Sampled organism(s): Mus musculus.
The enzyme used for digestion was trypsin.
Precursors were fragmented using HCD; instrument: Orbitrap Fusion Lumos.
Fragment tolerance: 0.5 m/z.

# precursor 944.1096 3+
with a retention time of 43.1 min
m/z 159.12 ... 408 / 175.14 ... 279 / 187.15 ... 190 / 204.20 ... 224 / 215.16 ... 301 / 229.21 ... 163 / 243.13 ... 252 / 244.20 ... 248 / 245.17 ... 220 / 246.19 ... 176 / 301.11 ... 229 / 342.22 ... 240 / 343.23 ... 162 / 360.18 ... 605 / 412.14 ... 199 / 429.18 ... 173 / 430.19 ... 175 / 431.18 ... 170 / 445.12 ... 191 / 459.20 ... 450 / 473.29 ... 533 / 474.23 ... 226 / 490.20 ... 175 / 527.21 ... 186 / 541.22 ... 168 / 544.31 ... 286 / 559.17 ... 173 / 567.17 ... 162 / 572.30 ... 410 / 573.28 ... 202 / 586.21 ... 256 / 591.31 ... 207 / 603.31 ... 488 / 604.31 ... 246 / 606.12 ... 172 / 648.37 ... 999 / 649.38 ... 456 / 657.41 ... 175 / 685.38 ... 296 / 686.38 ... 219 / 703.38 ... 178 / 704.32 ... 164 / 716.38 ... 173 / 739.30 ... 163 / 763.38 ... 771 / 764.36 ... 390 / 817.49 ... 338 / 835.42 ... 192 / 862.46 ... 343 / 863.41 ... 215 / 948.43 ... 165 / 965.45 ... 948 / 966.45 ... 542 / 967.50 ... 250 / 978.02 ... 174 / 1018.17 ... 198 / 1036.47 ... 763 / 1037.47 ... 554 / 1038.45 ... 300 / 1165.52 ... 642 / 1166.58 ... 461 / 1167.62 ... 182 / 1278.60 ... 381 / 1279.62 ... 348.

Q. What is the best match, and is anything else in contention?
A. VDEDLIFYQNWELEACVDGTMLAR
ID confidence: almost certain

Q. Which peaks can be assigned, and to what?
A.
| m/z | ion |
|---|---|
| 159.12 | imm(W) |
| 175.14 | y1 |
| 187.15 | a2 |
| 215.16 | b2 |
| 246.19 | y2 |
| 342.22 | y3-NH3 |
| 459.20 | b4 |
| 473.29 | y4-NH3 |
| 474.23 | y4-NH3 iso1 |
| 490.20 | y4 |
| 544.31 | a5 |
| 572.30 | b5 |
| 573.28 | b5 iso1 |
| 591.31 | y5 |
| 648.37 | y6 |
| 649.38 | y6 iso1 |
| 657.41 | a6 |
| 685.38 | b6 |
| 763.38 | y7 |
| 764.36 | y7 iso1 |
| 862.46 | y8 |
| 863.41 | y8 iso1 |
| 948.43 | y9-NH3 |
| 965.45 | y9 |
| 966.45 | y9 iso1 |
| 1036.47 | y10 |
| 1037.47 | y10 iso1 |
| 1165.52 | y11 |
| 1166.58 | y11 iso1 |
| 1278.60 | y12 |
| 1279.62 | y12 iso1 |

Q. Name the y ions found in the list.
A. y1, y2, y4, y5, y6, y7, y8, y9, y10, y11 and y12.

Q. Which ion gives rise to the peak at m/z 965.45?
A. m/z 965.45 = y9; the last 9 residues (CVDGTMLAR), charge 1+.

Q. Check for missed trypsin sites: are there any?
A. None present.